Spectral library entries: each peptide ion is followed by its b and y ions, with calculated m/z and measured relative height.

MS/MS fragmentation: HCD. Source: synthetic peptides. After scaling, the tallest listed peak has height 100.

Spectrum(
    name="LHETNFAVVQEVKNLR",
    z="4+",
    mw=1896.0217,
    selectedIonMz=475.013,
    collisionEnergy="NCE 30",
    peak_list=[
    (175.12,9.1,"y1"),
    (251.15,15.8,"b2"),
    (288.20,2.4,"y2"),
    (298.15,5.1,"b5++"),
    (315.21,4.4,"y5++"),
    (371.68,5.6,"b6++"),
    (379.73,1.5,"y6++"),
    (380.19,10.5,"b3"),
    (402.25,9.0,"y3"),
    (443.76,35.0,"y7++"),
    (481.24,6.8,"b4"),
    (493.29,82.6,"y8++"),
    (530.34,18.9,"y4"),
    (542.83,100.0,"y9++"),
    (578.35,48.7,"y10++"),
    (595.28,49.7,"b5"),
    (629.41,21.4,"y5"),
    (651.88,4.5,"y11++"),
    (742.35,40.2,"b6"),
    (758.45,30.5,"y6"),
    (813.39,7.7,"b7"),
    (886.51,27.8,"y7"),
    (985.58,5.8,"y8")
]
)

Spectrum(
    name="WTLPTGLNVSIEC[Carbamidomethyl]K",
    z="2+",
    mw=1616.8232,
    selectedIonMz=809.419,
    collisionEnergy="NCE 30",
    peak_list=[
    (147.11,2.8,"y1"),
    (288.13,28.0,"b2"),
    (307.14,14.5,"y2"),
    (401.22,2.1,"b3"),
    (436.19,9.2,"y3"),
    (549.27,4.1,"y4"),
    (560.79,1.1,"y10++"),
    (609.31,62.9,"y11++"),
    (636.30,19.4,"y5"),
    (656.34,0.6,"b6"),
    (665.86,30.0,"y12++"),
    (735.37,6.4,"y6"),
    (849.41,15.6,"y7"),
    (962.50,5.0,"y8"),
    (1019.52,16.8,"y9"),
    (1120.57,15.7,"y10"),
    (1217.62,100.0,"y11"),
    (1330.70,11.8,"y12"),
    (1431.75,4.2,"y13")
]
)

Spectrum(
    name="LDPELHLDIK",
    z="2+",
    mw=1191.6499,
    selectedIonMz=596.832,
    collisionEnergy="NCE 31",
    peak_list=[
    (147.11,16.4,"y1"),
    (229.12,15.0,"b2"),
    (260.20,51.8,"y2"),
    (353.18,3.5,"b6++"),
    (369.73,0.8,"y6++"),
    (375.22,5.6,"y3"),
    (434.25,1.4,"y7++"),
    (455.21,3.2,"b4"),
    (482.78,100.0,"y8++"),
    (488.31,6.9,"y4"),
    (540.29,9.7,"y9++"),
    (568.30,1.3,"b5"),
    (625.37,13.9,"y5"),
    (705.36,47.8,"b6"),
    (738.45,21.3,"y6"),
    (818.44,11.6,"b7"),
    (867.49,11.3,"y7"),
    (933.47,8.2,"b8"),
    (964.55,35.6,"y8"),
    (1046.55,0.8,"b9"),
    (1079.57,3.2,"y9")
]
)

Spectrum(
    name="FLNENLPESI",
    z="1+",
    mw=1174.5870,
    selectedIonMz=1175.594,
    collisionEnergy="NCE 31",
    peak_list=[
    (132.10,1.6,"y1"),
    (219.13,5.7,"y2"),
    (261.16,19.5,"b2"),
    (348.18,3.5,"y3"),
    (375.20,41.9,"b3"),
    (445.23,100.0,"y4"),
    (504.25,27.6,"b4"),
    (558.31,22.4,"y5"),
    (618.29,39.5,"b5"),
    (672.36,1.1,"y6"),
    (731.37,75.6,"b6"),
    (801.40,1.2,"y7"),
    (828.43,2.2,"b7"),
    (957.47,1.8,"b8"),
    (1044.50,1.1,"b9")
]
)

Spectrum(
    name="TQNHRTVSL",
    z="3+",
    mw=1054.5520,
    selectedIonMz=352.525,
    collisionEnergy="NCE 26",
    peak_list=[
    (110.07,2.2,"Imm-H"),
    (132.10,62.0,"y1"),
    (219.13,24.4,"y2"),
    (230.11,32.5,"b2"),
    (319.16,27.7,"b5++"),
    (344.16,3.1,"b3"),
    (356.71,3.6,"y6++"),
    (369.69,78.3,"b6++"),
    (413.73,8.6,"y7++"),
    (419.22,81.8,"b7++"),
    (462.74,100.0,"b8++"),
    (477.76,6.0,"y8++"),
    (481.22,3.0,"b4"),
    (575.35,2.8,"y5"),
    (637.32,5.7,"b5"),
    (712.41,2.6,"y6"),
    (738.36,6.2,"b6"),
    (837.43,4.4,"b7")
]
)

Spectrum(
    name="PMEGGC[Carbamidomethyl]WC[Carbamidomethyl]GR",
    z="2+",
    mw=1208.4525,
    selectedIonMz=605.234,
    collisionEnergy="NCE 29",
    peak_list=[
    (175.12,11.1,"y1"),
    (229.10,35.3,"b2"),
    (232.14,4.5,"y2"),
    (358.14,13.7,"b3"),
    (392.17,4.8,"y3"),
    (556.71,4.2,"y9++"),
    (578.25,9.9,"y4"),
    (738.28,4.4,"y5"),
    (795.30,10.4,"y6"),
    (852.32,55.0,"y7"),
    (981.37,100.0,"y8"),
    (1112.41,57.5,"y9")
]
)

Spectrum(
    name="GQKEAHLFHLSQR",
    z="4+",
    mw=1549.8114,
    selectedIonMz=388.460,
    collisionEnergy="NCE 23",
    peak_list=[
    (175.12,1.9,"y1"),
    (186.09,2.9,"b2"),
    (252.15,4.0,"y4++"),
    (303.18,1.7,"y2"),
    (320.68,2.8,"y5++"),
    (326.16,1.4,"b6++"),
    (346.53,2.1,"y8+++"),
    (350.18,4.9,"b9+++"),
    (370.21,12.5,"y9+++"),
    (387.88,100.0,"b10+++"),
    (390.21,13.3,"y3"),
    (394.21,2.8,"y6++"),
    (413.22,2.7,"y10+++"),
    (443.22,2.6,"b4"),
    (450.76,6.1,"y7++"),
    (455.92,13.7,"y11+++"),
    (503.29,3.6,"y4"),
    (519.29,1.9,"y8++"),
    (524.77,14.4,"b9++"),
    (619.33,2.4,"y10++")
]
)

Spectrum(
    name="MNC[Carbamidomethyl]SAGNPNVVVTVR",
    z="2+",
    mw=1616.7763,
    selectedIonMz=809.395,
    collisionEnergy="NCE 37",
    peak_list=[
    (175.12,16.6,"y1"),
    (246.09,21.5,"b2"),
    (274.19,4.4,"y2"),
    (375.24,17.1,"y3"),
    (406.12,10.8,"b3"),
    (442.27,1.6,"y8++"),
    (474.30,16.7,"y4"),
    (493.15,0.5,"b4"),
    (564.19,1.6,"b5"),
    (573.37,21.4,"y5"),
    (621.21,1.3,"b6"),
    (672.44,7.2,"y6"),
    (735.25,0.5,"b7"),
    (786.48,5.7,"y7"),
    (883.54,100.0,"y8"),
    (997.58,13.5,"y9"),
    (1054.60,42.4,"y10"),
    (1125.64,21.4,"y11"),
    (1212.67,22.9,"y12"),
    (1372.70,7.2,"y13")
]
)